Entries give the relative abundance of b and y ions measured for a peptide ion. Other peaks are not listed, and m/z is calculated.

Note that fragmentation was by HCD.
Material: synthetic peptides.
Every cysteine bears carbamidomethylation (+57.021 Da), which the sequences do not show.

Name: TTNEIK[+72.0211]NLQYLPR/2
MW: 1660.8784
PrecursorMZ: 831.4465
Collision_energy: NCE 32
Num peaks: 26
175.12 44 y1
203.10 18 b2
272.17 98 y2
317.15 14 b3
380.20 1 b6++
385.26 46 y3
395.23 1 y6++
446.19 48 b4
548.32 28 y4
559.27 14 b5
608.86 1 y9++
639.32 4 b10++
676.38 33 y5
730.40 2 y11++
744.39 1 b12++
759.39 7 b6
780.92 1 y12++
789.46 24 y6
873.43 1 b7
903.50 76 y7
986.52 4 b8
1103.62 100 y8
1114.57 7 b9
1216.70 46 y9
1345.75 16 y10
1459.79 7 y11

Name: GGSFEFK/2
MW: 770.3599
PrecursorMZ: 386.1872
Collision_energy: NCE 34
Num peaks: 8
115.05 22 b2
147.11 91 y1
202.08 9 b3
285.65 7 y4++
294.18 100 y2
423.22 29 y3
570.29 35 y4
657.32 13 y5

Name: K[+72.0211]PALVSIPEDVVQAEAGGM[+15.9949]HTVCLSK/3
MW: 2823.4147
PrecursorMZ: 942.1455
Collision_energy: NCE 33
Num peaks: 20
147.11 11 y1
234.14 24 y2
298.18 25 b2
347.23 11 y3
369.21 100 b3
482.30 55 b4
553.26 2 y10++
561.81 9 b10++
581.37 50 b5
611.34 14 b11++
660.87 6 b12++
668.40 15 b6
760.42 6 b14++
781.48 58 b7
1007.58 5 b9
1048.49 16 y9
1105.51 8 y10
1122.60 40 b10
1221.67 21 b11
1320.74 9 b12

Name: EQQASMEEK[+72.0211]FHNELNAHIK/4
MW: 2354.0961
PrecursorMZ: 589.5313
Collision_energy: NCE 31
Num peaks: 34
133.09 2 y3+++
147.11 95 y1
258.11 66 b2
260.20 36 y2
291.67 2 y5++
386.17 33 b3
397.26 28 y3
457.20 34 b4
468.29 15 y4
469.76 4 y8++
511.22 1 b12+++
517.94 3 y12+++
538.29 25 y9++
544.24 25 b5
554.24 1 b13+++
560.95 10 y13+++
567.24 5 b9++
582.34 61 y5
604.63 17 y14+++
611.82 45 y10++
675.28 2 b6
695.42 14 y6
700.01 1 y17+++
711.88 53 y11++
776.40 93 y12++
804.32 1 b7
824.46 12 y7
840.92 100 y13++
906.44 21 y14++
933.36 1 b8
938.51 19 y8
949.96 6 y15++
985.48 3 y16++
1075.56 2 y9

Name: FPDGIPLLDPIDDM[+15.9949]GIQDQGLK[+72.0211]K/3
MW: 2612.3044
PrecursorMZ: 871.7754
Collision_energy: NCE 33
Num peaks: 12
147.11 100 y1
347.23 86 y2
517.33 79 y4
530.26 74 b5
740.40 40 b7
760.42 46 y6
823.41 26 y14++
853.48 29 b8
888.48 64 y7
968.51 83 b9
1042.53 39 y18++
1058.58 52 y9

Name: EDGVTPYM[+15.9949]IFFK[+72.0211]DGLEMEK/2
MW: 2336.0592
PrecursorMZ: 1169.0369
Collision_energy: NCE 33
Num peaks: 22
147.11 19 y1
245.08 16 b2
276.16 23 y2
302.10 63 b3
401.17 19 b4
407.20 44 y3
502.21 16 b5
536.24 37 y4
649.32 9 y5
706.34 92 y6
788.38 4 y12++
816.37 7 b13++
821.37 64 y7
918.43 12 y14++
968.96 5 y15++
1021.49 66 y8
1168.56 82 y9
1315.62 100 y10
1428.71 42 y11
1575.74 13 y12
1738.81 4 y13
1835.86 16 y14

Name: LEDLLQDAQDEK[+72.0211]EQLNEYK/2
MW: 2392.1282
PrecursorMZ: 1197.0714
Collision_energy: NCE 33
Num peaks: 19
147.11 10 y1
243.13 20 b2
310.18 17 y2
358.16 100 b3
439.22 6 y3
471.24 33 b4
553.26 26 y4
584.33 9 b5
666.35 18 y5
712.39 6 b6
794.40 16 y6
923.45 13 y7
1123.56 14 y8
1252.61 13 y9
1367.63 19 y10
1495.69 12 y11
1566.73 15 y12
1681.76 18 y13
1809.81 6 y14

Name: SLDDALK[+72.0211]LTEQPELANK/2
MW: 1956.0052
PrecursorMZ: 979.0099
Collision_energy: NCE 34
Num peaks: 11
147.11 100 y1
201.12 55 b2
261.16 41 y2
316.15 27 b3
332.19 33 y3
502.21 43 b5
671.37 84 y6
928.47 46 y8
1029.52 52 y9
1142.61 48 y10
1342.72 43 y11

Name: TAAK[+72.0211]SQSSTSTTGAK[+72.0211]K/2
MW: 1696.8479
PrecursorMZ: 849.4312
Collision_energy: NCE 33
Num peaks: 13
173.09 48 b2
244.13 20 b3
347.23 32 y2
444.25 21 b4
475.29 25 y4
576.34 18 y5
677.38 19 y6
764.41 30 y7
865.46 21 y8
952.49 53 y9
1039.53 69 y10
1167.59 17 y11
1254.62 100 y12

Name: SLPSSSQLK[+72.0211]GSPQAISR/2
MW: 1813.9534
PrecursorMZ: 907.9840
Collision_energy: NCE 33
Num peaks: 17
175.12 21 y1
201.12 4 b2
262.15 15 y2
375.24 12 y3
446.27 7 y4
671.38 46 y6
758.42 15 y7
800.41 7 b8
807.93 26 y15++
815.44 100 y8
1015.55 65 y9
1128.64 37 y10
1256.70 20 y11
1343.73 18 y12
1430.76 14 y13
1517.79 11 y14
1614.84 14 y15

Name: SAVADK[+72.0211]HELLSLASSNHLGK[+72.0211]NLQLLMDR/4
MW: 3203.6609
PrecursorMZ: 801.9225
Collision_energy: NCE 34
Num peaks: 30
159.08 54 b2
175.12 100 y1
258.14 45 b3
290.15 13 y2
329.18 11 b4
421.19 32 y3
512.26 11 b9++
534.27 59 y4
647.35 65 y5
755.41 16 y12++
775.41 53 y6
888.50 12 y7
899.47 51 y15++
910.43 32 b8
916.96 16 b17++
934.99 66 y16++
983.18 17 y25+++
1002.54 29 y8
1010.86 13 b27+++
1016.20 16 y26+++
1023.51 55 b9
1035.04 32 y18++
1091.59 16 y19++
1136.59 26 b10
1148.13 11 y20++
1159.09 16 b21++
1212.65 13 y21++
1223.63 16 b11
1259.68 80 y10
1372.76 43 y11

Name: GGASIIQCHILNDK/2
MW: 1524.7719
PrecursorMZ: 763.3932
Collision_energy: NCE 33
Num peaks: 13
147.11 100 y1
186.09 40 b3
262.14 26 y2
273.12 42 b4
376.18 30 y3
489.27 21 y4
627.34 40 y10++
627.35 40 b7
739.41 28 y6
899.44 44 y7
924.44 30 b9
1027.50 32 y8
1140.58 65 y9

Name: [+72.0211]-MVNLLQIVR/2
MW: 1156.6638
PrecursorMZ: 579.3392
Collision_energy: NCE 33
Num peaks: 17
175.12 27 y1
204.07 29 b1
274.19 18 y2
303.14 42 b2
314.71 1 y5++
371.25 1 y6++
387.27 20 y3
417.18 37 b3
428.27 1 y7++
515.33 61 y4
530.26 18 b4
628.41 100 y5
643.35 3 b5
741.50 41 y6
855.54 100 y7
884.49 1 b7
954.61 22 y8